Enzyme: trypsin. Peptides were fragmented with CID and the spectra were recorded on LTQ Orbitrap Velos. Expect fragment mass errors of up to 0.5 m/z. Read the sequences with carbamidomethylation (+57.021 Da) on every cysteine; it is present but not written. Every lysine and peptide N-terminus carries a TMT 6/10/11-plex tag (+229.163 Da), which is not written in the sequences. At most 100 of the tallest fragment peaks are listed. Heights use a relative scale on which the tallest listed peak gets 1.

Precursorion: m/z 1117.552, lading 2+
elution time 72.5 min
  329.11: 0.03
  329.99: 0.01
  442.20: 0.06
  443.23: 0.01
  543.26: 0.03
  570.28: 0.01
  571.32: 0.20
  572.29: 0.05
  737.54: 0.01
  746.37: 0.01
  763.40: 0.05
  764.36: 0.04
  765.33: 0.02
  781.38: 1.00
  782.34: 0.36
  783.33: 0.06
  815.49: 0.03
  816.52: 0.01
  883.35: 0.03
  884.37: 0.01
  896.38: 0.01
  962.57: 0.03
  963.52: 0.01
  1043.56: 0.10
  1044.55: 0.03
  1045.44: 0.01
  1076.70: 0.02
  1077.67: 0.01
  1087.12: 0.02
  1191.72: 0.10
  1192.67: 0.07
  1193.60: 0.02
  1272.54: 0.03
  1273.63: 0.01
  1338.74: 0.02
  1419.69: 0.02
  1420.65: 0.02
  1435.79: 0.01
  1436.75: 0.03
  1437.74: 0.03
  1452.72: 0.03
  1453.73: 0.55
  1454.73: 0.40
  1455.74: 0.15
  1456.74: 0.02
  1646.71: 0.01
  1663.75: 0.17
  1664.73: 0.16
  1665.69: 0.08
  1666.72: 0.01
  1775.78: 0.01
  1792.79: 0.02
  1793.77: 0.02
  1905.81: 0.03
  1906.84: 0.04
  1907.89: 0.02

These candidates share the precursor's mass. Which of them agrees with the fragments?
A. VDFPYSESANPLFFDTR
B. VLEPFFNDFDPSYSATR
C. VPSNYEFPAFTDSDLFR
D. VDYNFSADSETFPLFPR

Option B, VLEPFFNDFDPSYSATR.

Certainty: almost certain, 99%
Marked peaks: b2 442.20 | b2 13C 443.23 | a3 543.26 | b3 571.32 | b3 13C 572.29 | y7-H2O 763.40 | y7 781.38 | y7 13C 782.34 | b5 815.49 | b5 13C 816.52 | b6 962.57 | b6 13C 963.52 | y9 1043.56 | y9 13C 1044.55 | b8 1191.72 | b8 13C 1192.67 | y11 1272.54 | y11 13C 1273.63 | b9 1338.74 | y12 1419.69 | y12 13C 1420.65 | b10-NH3 1436.75 | b10-NH3 13C 1437.74 | b10 1453.73 | b10 13C 1454.73 | y14 1663.75 | y14 13C 1664.73 | y15-NH3 1775.78 | y15 1792.79 | y15 13C 1793.77 | y16 1905.81